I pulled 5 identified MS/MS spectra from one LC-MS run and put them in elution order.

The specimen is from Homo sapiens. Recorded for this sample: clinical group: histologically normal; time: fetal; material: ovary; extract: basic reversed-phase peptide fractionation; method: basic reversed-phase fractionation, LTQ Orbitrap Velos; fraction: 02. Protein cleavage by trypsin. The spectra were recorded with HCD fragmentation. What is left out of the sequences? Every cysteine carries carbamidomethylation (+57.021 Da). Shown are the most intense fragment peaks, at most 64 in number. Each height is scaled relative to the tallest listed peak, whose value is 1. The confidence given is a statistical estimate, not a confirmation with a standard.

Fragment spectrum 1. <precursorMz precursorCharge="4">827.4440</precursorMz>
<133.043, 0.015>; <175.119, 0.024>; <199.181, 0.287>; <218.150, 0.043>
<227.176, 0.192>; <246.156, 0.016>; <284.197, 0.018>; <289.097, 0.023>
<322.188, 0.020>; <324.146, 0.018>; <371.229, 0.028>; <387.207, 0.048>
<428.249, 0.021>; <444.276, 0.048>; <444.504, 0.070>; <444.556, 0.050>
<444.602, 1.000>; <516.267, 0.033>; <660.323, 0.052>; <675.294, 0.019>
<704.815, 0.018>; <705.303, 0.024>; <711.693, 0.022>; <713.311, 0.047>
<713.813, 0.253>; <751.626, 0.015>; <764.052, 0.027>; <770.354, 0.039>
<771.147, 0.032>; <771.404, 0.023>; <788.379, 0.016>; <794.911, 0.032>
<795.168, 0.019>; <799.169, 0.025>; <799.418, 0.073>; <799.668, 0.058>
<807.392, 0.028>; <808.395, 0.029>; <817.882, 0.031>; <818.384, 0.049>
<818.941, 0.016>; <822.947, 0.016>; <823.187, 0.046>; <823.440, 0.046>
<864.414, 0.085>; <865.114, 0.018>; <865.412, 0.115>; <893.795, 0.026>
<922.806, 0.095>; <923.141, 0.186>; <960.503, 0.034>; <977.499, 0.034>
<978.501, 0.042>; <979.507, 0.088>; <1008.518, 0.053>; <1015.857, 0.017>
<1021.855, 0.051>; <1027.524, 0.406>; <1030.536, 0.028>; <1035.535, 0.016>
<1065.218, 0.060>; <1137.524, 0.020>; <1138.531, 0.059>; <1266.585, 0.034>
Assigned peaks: y2+ +AK 218.150; y25+++ 893.795; y26+++ +S 922.806; y27+++ +I 960.503; y28+++ +G 979.507; y29+++ +S 1008.518; y30+++ +G 1027.524; y31+++ +L 1065.218; y31++++ 799.169; b2+ +IL 227.176; b3+ +G 284.197; b4+ +S 371.229; b5+ +G 428.249; b30+++ 1030.536; a2+ 199.181; parent-NH3++++ 823.187; y31++++ 13C 799.418; y31++++ 13C2 799.668; parent-NH3++++ 13C 823.440; y26+++ 13C 923.141
Best match: ILGSGISSSSVLHGMVFKKETEGDVTSVKDAK
Certainty: 0.90
Alternatives: none
Matched intensity: 41% | Bond coverage: 8 of 31

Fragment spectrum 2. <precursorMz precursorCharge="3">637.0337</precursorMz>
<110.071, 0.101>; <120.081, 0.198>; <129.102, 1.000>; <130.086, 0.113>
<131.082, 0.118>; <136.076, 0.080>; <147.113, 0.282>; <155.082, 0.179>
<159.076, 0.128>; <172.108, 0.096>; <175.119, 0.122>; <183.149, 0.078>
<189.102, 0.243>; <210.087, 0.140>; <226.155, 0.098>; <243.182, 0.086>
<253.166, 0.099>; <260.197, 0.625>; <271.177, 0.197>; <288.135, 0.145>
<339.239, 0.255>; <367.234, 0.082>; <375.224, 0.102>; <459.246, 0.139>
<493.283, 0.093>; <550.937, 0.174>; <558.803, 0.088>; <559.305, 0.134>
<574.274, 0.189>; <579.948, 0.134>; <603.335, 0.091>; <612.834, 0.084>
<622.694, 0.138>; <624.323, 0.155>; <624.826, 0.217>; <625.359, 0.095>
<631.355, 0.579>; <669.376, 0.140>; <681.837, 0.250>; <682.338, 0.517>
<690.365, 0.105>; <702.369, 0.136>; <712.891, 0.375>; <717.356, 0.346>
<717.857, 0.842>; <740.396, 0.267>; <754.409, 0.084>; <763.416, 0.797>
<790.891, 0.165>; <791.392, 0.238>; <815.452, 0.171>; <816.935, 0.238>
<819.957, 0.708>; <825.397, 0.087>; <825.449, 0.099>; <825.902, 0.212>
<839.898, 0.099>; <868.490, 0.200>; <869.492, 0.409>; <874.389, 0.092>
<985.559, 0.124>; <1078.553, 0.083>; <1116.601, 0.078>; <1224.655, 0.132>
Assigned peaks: y1+ +K 147.113; y2+ +L 260.197; y3+ +D 375.224; y5+ +LD 603.335; y6+ +H 740.396; y7+ +K 868.490; y11+ 1224.655; y11++ 612.834; y12++ +L 669.376; y13++ +S 712.891; y14++ +T 763.416; y15++ +L 819.957; y16++ +V 869.492; b1+ +[+43.0058]-K 172.108; b2+ +V 271.177; b15++ 825.449; y1-H2O+ 129.102; y1-NH3+ 130.086; y14-H2O++ 754.409; b2-H2O+ 253.166; b3-NH3+ 367.234; b15-NH3++ 816.935; a2+ 243.182; parent-NH3+++ 631.355; imm. H 110.071
Best match: [+43.0058]-KVLTSLGDAIKHLDDLK
Certainty: 0.99
Alternatives: none
Matched intensity: 50% | Bond coverage: 12 of 16

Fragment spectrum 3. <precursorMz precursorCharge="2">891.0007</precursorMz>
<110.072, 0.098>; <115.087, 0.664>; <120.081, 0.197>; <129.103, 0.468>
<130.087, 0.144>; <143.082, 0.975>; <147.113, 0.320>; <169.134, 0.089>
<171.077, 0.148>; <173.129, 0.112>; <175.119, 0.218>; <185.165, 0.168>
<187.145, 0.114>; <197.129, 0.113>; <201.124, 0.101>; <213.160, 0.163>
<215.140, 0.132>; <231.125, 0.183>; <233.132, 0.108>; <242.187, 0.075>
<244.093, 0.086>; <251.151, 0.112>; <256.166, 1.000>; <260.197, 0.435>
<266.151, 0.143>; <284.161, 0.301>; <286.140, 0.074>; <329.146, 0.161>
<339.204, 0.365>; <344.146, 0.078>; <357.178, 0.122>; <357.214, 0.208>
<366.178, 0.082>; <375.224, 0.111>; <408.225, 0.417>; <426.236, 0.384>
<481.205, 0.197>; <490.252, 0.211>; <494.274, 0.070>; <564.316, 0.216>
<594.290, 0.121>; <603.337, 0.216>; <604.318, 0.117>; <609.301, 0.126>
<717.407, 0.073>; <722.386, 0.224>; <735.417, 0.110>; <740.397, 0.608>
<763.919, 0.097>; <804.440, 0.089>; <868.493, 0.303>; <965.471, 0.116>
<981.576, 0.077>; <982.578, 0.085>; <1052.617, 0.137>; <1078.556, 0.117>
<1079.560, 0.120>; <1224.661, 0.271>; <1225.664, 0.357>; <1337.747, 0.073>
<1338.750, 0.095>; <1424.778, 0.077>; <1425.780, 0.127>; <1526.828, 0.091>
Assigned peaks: y1+ +K 147.113; y2+ +L 260.197; y3+ +D 375.224; y4+ +D 490.252; y5+ +L 603.337; y6+ +H 740.397; y7+ +K 868.493; y8+ +I 981.576; y9+ +A 1052.617; y11+ +GD 1224.661; y12+ +L 1337.747; y13+ +S 1424.778; b1+ +[+43.0058]-V 143.082; b2+ +L 256.166; b3+ +T 357.214; y1-H2O+ 129.103; y1-NH3+ 130.087; y2-H2O+ 242.187; y6-H2O+ 722.386; y11-NH3++ 604.318; b3-H2O+ 339.204; b4-H2O+ 426.236; a1+ 115.087; int SL-CO 173.129; int LT-CO 187.145; int LT-H2O 197.129; int SL 201.124; int LT 215.140; int GDA 244.093; int HL 251.151; int LGD 286.140; int LDD 344.146; int LGDA 357.178; int HLD 366.178; int HLDD 481.205; int KHLD 494.274; imm. H 110.072; y8+ 13C 982.578; y11+ 13C 1225.664; y12+ 13C 1338.750; y13+ 13C 1425.780
Best match: [+43.0058]-VLTSLGDAIKHLDDLK
Certainty: 0.99
Alternatives: none
Matched intensity: 73% | Bond coverage: 14 of 15

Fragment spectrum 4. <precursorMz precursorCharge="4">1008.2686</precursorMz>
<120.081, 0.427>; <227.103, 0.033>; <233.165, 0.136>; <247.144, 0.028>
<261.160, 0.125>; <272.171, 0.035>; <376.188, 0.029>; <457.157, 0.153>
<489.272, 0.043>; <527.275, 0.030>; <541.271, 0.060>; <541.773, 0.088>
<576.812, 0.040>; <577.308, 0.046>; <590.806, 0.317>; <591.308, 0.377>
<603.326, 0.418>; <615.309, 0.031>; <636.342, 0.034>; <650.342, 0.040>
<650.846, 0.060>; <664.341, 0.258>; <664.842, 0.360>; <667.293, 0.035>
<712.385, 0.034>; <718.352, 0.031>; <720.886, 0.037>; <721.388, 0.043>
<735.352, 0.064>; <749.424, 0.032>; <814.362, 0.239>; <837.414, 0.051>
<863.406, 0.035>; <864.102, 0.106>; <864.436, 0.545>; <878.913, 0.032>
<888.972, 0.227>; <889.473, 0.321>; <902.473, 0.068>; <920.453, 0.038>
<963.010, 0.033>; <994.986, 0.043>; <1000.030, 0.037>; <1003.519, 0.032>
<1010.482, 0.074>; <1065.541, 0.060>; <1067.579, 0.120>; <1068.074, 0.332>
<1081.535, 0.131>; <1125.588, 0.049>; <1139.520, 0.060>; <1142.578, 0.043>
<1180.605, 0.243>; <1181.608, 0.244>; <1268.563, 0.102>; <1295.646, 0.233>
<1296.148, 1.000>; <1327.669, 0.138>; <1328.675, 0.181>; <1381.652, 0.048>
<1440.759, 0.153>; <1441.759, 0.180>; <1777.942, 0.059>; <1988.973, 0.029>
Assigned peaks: y2+ +PR 272.171; y5+ +PSF 603.326; y6+ +D 718.352; y8+ +AL 902.473; y9+ +Y 1065.541; y15++ 888.972; y18++ +PLF 1067.579; y22++ 1295.646; y22+++ 864.102; b2+ +LF 261.160; b7+ 837.414; b9+ +PF 1081.535; b9++ 541.271; b10+ +V 1180.605; b10++ 590.806; b11+ +F 1327.669; b11++ 664.341; b12+ +I 1440.759; b12++ 720.886; a2+ 233.165; int PEDD 457.157; int PEDDPL 667.293; imm. F 120.081; b10++ 13C 591.308; b11++ 13C 664.842; b12++ 13C 721.388; y15++ 13C 889.473; b10+ 13C 1181.608; b11+ 13C 1328.675; b12+ 13C 1441.759
Best match: LFGFKEDPFVFIPEDDPLFPPIEKFYALDPSFPR
Certainty: 0.90
Alternatives: none
Matched intensity: 60% | Bond coverage: 13 of 33

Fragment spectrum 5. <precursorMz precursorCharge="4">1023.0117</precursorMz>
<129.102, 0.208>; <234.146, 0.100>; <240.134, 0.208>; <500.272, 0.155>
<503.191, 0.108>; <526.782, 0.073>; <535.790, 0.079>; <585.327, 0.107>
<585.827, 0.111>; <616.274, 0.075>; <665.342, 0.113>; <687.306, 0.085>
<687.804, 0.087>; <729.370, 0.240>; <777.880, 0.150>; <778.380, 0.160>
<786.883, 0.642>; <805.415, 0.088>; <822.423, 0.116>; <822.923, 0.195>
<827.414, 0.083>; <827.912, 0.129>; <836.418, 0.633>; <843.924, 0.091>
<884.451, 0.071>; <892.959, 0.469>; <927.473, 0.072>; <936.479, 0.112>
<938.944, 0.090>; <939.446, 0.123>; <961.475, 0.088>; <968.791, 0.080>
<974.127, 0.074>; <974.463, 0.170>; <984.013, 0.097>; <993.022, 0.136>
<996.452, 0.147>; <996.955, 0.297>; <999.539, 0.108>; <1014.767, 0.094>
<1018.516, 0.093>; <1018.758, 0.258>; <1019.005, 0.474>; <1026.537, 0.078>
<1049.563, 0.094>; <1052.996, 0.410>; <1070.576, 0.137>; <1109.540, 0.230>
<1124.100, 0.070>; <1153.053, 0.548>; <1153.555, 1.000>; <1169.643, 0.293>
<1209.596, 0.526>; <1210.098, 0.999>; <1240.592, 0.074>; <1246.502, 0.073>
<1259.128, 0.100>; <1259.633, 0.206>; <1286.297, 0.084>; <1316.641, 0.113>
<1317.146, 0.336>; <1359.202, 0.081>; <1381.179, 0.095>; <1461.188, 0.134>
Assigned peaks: y2+ +SK 234.146; y11++ 687.306; y15++ 938.944; y16++ +D 996.452; y17++ +L 1052.996; y18++ +L 1109.540; y19++ +S 1153.053; y20++ +L 1209.596; y21++ +V 1259.128; y22++ +D 1316.641; y24+++ +CQ 974.127; b4+ 500.272; b8+ 999.539; b9+ +A 1070.576; b9++ 535.790; b10+ +V 1169.643; b10++ 585.327; b11++ +C 665.342; b12++ +Q 729.370; b13++ +D 786.883; b14++ +V 836.418; b15++ +L 892.959; b16++ +S 936.479; b17++ +L 993.022; b18++ +L 1049.563; y1-H2O+ 129.102; b2-H2O+ 240.134; b9-H2O++ 526.782; b13-H2O++ 777.880; b13-NH3++ 778.380; b14-H2O++ 827.414; b14-NH3++ 827.912; b15-NH3++ 884.451; b16-H2O++ 927.473; b17-H2O++ 984.013; parent-H2O++++ 1018.516; parent-NH3++++ 1018.758; int VCQD 503.191; b10++ 13C 585.827; y11++ 13C 687.804; y15++ 13C 939.446; y24+++ 13C 974.463; y16++ 13C 996.955; parent-NH3++++ 13C 1019.005; y19++ 13C 1153.555; y20++ 13C 1210.098; y21++ 13C 1259.633; y22++ 13C 1317.146
Best match: EKIEKELEAVCQDVLSLLDNYLIKNCSETQYESK
Certainty: 0.90
Alternatives: none
Matched intensity: 88% | Bond coverage: 15 of 33